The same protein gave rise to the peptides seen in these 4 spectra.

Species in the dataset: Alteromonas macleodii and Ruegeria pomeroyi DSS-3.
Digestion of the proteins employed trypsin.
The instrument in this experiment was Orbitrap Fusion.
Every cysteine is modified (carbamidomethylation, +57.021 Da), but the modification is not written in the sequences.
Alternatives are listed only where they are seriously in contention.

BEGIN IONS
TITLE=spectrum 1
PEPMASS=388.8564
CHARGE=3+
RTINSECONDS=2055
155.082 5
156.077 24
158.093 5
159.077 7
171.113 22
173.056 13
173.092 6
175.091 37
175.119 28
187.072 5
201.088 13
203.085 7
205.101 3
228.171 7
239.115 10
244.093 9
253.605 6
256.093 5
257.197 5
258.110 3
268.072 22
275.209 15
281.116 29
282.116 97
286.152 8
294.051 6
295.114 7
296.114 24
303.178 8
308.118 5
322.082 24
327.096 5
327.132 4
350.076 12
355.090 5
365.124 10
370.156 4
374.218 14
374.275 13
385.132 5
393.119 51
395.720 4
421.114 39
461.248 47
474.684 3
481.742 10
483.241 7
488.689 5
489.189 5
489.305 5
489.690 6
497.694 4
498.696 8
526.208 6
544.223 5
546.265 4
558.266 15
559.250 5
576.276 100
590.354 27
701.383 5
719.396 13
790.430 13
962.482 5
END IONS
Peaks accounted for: 275.209 [y2]; 374.275 [y3]; 489.305 [y4]; 590.354 [y5]; 719.396 [y6]; 790.430 [y7]; 395.720 [y7(2+)]; 962.482 [y9]; 481.742 [y9(2+)]; 203.085 [b2]; 257.197 [y2-H2O]; 701.383 [y6-H2O]; 175.091 [a2]
Peptide matches:
- AMGDAETDVKK: 0.99

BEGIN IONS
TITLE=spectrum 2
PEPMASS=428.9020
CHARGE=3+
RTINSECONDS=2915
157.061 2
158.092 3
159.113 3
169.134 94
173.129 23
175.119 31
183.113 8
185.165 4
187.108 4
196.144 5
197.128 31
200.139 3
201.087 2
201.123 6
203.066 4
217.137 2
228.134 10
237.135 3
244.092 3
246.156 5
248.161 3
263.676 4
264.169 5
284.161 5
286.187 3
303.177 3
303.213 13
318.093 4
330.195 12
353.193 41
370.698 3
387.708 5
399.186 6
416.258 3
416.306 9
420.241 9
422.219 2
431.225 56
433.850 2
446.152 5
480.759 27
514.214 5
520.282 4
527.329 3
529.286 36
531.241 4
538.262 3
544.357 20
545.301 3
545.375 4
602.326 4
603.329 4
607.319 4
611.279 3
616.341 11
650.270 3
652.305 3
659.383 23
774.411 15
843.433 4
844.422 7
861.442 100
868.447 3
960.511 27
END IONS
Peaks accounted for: 175.119 [y1]; 303.213 [y2]; 544.357 [y4]; 659.383 [y5]; 330.195 [y5(2+)]; 774.411 [y6]; 387.708 [y6(2+)]; 861.442 [y7]; 431.225 [y7(2+)]; 960.511 [y8]; 480.759 [y8(2+)]; 529.286 [y9(2+)]; 353.193 [y9(3+)]; 228.134 [b3]; 158.092 [y1-NH3]; 286.187 [y2-NH3]; 527.329 [y4-NH3]; 264.169 [y4-NH3(2+)]; 843.433 [y7-H2O]; 844.422 [y7-NH3]; 422.219 [y7-H2O(2+)]; 520.282 [y9-H2O(2+)]; 200.139 [a3]; 159.113 [internal-VS-CO]; 169.134 [internal-VP-CO]; 187.108 [internal-VS]; 197.128 [internal-VP]; 203.066 [internal-SD]; 244.092 [internal-DQ]; 284.161 [internal-PVS]; 318.093 [internal-SDD]; 399.186 [internal-PVSD]; 446.152 [internal-SDDQ]; 514.214 [internal-PVSDD]
Peptide matches:
- AGVPVSDDQIKR: 0.99

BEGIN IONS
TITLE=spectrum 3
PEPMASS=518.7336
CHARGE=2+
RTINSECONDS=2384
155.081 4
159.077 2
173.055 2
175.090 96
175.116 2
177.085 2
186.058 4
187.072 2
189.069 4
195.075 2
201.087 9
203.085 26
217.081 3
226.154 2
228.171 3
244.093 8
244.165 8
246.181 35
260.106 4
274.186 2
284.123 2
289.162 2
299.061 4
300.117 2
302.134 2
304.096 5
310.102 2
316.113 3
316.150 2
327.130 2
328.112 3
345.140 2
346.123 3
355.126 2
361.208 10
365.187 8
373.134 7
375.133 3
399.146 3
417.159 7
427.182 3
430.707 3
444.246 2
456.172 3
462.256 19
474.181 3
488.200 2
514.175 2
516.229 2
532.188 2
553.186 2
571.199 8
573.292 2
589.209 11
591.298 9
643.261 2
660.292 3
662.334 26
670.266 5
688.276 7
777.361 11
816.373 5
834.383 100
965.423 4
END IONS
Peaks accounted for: 246.181 [y2]; 361.208 [y3]; 462.256 [y4]; 591.298 [y5]; 662.334 [y6]; 777.361 [y7]; 834.383 [y8]; 965.423 [y9]; 203.085 [b2]; 260.106 [b3]; 375.133 [b4]; 228.171 [y2-H2O]; 444.246 [y4-H2O]; 573.292 [y5-H2O]; 816.373 [y8-H2O]; 175.090 [a2]; 159.077 [internal-DA-CO]; 173.055 [internal-GD]; 187.072 [internal-DA]; 189.069 [internal-MG]; 201.087 [internal-AE]; 217.081 [internal-TD]; 244.093 [internal-GDA]; 284.123 [internal-AET-H2O]; 302.134 [internal-AET]; 304.096 [internal-MGD]; 316.113 [internal-DAE]; 316.150 [internal-TDV]; 328.112 [internal-ETD-H2O]; 346.123 [internal-ETD]; 373.134 [internal-GDAE]; 417.159 [internal-DAET]
Peptide matches:
- AMGDAETDVK: 0.99

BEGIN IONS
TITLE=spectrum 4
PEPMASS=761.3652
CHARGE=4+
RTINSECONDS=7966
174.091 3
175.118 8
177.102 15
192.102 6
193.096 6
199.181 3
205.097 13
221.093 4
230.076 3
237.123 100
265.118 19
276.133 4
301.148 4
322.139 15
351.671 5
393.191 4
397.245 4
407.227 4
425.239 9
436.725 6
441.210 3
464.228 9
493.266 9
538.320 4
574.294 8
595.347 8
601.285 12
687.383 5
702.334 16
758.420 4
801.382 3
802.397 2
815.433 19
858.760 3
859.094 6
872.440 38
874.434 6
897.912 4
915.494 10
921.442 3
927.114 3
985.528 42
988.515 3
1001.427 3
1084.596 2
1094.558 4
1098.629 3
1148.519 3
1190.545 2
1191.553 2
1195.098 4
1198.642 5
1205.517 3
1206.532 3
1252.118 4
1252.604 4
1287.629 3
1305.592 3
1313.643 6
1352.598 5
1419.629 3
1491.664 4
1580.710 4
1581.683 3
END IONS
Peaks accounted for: 175.118 [y1]; 393.191 [y3]; 464.228 [y4]; 601.285 [y5]; 301.148 [y5(2+)]; 702.334 [y6]; 351.671 [y6(2+)]; 815.433 [y7]; 872.440 [y8]; 436.725 [y8(2+)]; 985.528 [y9]; 493.266 [y9(2+)]; 1084.596 [y10]; 1198.642 [y11]; 1313.643 [y12]; 1252.118 [y22(2+)]; 1287.629 [y23(2+)]; 858.760 [y23(3+)]; 265.118 [b2]; 322.139 [b3]; 237.123 [a2]; 177.102 [internal-GF-CO]; 193.096 [internal-YG-CO]; 205.097 [internal-GF]; 221.093 [internal-YG]; 230.076 [internal-DN]; 276.133 [internal-GFA]; 859.094 [y23(3+) iso1]
Peptide matches:
- TYGFADSDMDRPIFIDNVLGLTHASMR: 0.99

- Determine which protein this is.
  2-oxoglutarate dehydrogenase E1 component (sucA, Q5LXC7, Ruegeria pomeroyi).

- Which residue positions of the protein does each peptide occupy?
  AMGDAETDVK (48-57), AMGDAETDVKK (48-58), AGVPVSDDQIKR (105-116), TYGFADSDMDRPIFIDNVLGLTHASMR (159-185).

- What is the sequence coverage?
  Coverage by residue: 50 of 985 (5%).